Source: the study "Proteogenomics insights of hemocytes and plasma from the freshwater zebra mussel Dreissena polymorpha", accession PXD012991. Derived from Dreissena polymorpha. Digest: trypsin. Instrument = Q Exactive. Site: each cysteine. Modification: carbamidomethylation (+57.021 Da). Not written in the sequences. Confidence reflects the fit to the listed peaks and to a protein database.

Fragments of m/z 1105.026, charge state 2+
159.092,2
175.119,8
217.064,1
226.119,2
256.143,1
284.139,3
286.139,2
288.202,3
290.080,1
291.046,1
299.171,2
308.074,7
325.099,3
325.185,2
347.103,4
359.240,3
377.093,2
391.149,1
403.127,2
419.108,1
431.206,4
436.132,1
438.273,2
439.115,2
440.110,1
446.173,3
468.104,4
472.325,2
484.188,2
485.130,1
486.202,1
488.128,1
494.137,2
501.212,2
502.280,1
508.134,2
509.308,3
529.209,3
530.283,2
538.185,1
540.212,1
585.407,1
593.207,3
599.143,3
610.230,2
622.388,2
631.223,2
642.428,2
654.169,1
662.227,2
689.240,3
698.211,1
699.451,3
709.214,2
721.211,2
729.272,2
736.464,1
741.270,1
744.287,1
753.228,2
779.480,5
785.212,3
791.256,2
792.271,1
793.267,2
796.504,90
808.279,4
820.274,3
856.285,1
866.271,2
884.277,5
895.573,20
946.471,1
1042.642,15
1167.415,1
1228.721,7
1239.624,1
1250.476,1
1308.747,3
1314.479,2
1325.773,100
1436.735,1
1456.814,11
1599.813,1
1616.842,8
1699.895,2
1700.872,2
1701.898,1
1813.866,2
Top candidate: VGECM[Oxidation]CMPWFVPGGLLALR (near certain, 99%)
Modifications: oxidation on M5 | Molecular formula: C98H153N25O25S4 | Calculated monoisotopic mass: 2208.0352 Da | Explained intensity: 82% | Bond coverage: 16 of 18 | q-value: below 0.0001 | From protein: Cornifelin (DPMN_054661, A0A9D4CPW3) | Order not shown by the fragments: V1-E3
Assignments: 175.119 = y1 +R | 288.202 = y2 +L | 359.240 = y3 +A | 472.325 = y4 +L | 585.407 = y5 +L | 642.428 = y6 +G | 699.451 = y7 +G | 796.504 = y8 +P | 895.573 = y9 +V | 1042.642 = y10 +F | 1228.721 = y11 +W | 1325.773 = y12 +P | 1456.814 = y13 +M | 1616.842 = y14 +C | 286.139 = b3 +VGE | 446.173 = b4 +C | 593.207 = b5 +M[Oxidation] | 884.277 = b7 +CM | 1167.415 = b9 +PW | 1314.479 = b10 +F | 779.480 = y8-NH3 | 1308.747 = y12-NH3 | 1599.813 = y14-NH3 | 529.209 = b5-CH4SO | 689.240 = b6-CH4SO | 820.274 = b7-CH4SO | 866.271 = b7-H2O | 1250.476 = b10-CH4SO | 856.285 = a7 | 256.143 = internal-PW-CO | 284.139 = internal-PW | 290.080 = internal-EC | 308.074 = internal-CM[Oxidation] | 325.185 = internal-PGGL | 347.103 = internal-GEC | 431.206 = internal-PWF | 438.273 = internal-PGGLL | 439.115 = internal-M[Oxidation]CM | 468.104 = internal-CM[Oxidation]C | 494.137 = internal-GECM[Oxidation] | 509.308 = internal-PGGLLA | 599.143 = internal-CM[Oxidation]CM | 159.092 = Imm-W